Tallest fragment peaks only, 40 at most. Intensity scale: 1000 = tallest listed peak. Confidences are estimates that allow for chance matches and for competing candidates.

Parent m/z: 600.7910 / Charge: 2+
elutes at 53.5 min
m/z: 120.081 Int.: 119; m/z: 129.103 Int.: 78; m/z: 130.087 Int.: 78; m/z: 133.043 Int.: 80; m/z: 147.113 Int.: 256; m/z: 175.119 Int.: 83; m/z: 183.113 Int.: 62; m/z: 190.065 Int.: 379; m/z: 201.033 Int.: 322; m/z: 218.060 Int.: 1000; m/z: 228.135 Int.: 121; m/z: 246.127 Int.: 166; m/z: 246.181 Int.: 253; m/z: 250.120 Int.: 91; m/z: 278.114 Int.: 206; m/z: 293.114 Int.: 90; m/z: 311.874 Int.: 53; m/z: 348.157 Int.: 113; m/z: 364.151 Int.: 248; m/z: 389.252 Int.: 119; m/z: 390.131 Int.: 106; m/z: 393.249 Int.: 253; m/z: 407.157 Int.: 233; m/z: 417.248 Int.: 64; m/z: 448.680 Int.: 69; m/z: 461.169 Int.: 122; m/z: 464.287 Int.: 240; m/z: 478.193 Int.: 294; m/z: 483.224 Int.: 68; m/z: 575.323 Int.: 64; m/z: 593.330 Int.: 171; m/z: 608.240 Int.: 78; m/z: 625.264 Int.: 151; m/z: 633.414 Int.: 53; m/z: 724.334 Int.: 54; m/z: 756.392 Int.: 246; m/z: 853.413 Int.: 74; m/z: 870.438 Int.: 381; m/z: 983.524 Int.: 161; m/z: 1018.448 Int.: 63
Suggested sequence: GC[Carbamidomethyl]INYEAFVK
Certainty: 99%
Could also be: nothing close
Modified residues: carbamidomethylation on C2; Elemental formula: C54H81N13O16S; Calculated monoisotopic mass: 1199.5645 Da; Cleavages seen: 8 of 9; Precursor neutral mass: 1199.567 Da; Order taken from the database: G1-C2
Fragment ions:
- 147.113: y1
- 246.181: y2
- 393.249: y3
- 464.287: y4
- 593.330: y5
- 756.392: y6
- 870.438: y7
- 983.524: y8
- 218.060: b2
- 129.103: y1-H2O
- 130.087: y1-NH3
- 575.323: y5-H2O
- 853.413: y7-NH3
- 190.065: a2
- 228.135: int. IN
- 250.120: int. NY-CO
- 278.114: int. NY
- 293.114: int. YE
- 348.157: int. EAF
- 364.151: int. YEA
- 407.157: int. NYE
- 478.193: int. NYEA
- 120.081: immonium F
- 133.043: immonium C(cam)

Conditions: The sample derives from Homo sapiens. Recorded for this sample: clinical group: histologically normal; time: adult; material: heart; extract: basic reversed-phase peptide fractionation; method: basic reversed-phase fractionation, LTQ Orbitrap Elite; fraction: 08. Ions fragmented via HCD.